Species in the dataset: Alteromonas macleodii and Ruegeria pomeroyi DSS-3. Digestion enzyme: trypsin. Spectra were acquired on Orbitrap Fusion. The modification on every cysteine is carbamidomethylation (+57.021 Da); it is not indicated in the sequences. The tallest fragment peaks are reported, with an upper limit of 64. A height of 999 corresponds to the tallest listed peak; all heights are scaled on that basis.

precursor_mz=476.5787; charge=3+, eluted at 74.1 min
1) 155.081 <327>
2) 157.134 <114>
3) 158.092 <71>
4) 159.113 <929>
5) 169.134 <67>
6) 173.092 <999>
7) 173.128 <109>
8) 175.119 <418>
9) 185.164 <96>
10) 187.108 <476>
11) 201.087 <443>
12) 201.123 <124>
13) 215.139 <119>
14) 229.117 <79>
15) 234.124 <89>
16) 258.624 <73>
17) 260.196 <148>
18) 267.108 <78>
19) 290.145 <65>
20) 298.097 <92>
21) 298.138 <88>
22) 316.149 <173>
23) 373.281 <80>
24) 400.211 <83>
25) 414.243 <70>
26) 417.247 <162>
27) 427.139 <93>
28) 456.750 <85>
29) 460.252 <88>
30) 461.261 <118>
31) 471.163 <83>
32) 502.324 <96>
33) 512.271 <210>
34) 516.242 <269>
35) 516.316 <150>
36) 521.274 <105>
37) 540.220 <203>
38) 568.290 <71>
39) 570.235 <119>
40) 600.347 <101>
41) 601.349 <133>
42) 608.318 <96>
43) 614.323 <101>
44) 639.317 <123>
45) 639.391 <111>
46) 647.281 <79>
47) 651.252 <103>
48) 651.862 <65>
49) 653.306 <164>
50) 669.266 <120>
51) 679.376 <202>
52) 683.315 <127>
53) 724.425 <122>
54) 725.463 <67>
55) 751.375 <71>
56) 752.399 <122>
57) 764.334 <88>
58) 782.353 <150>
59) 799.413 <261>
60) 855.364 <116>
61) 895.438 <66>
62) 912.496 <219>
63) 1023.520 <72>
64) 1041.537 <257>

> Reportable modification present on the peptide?
None.

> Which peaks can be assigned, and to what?
173.092: a2 | 201.087: b2 | 799.413: y6 | 1041.537: y8 | 912.496: y7 | 512.271: y8-H2O 2+ | 540.220: ELCH internal | 316.149: ESV internal | 260.196: y2 | 521.274: y8 2+ | 614.323: y10 2+ | 502.324: y4 | 427.139: CHE internal | 298.138: ESV-H2O internal | 456.750: y7 2+ | 400.211: y6 2+ | 373.281: y3 | 1023.520: y8-H2O

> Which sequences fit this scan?
AESVELCHELLK, 99%

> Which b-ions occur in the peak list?
b2.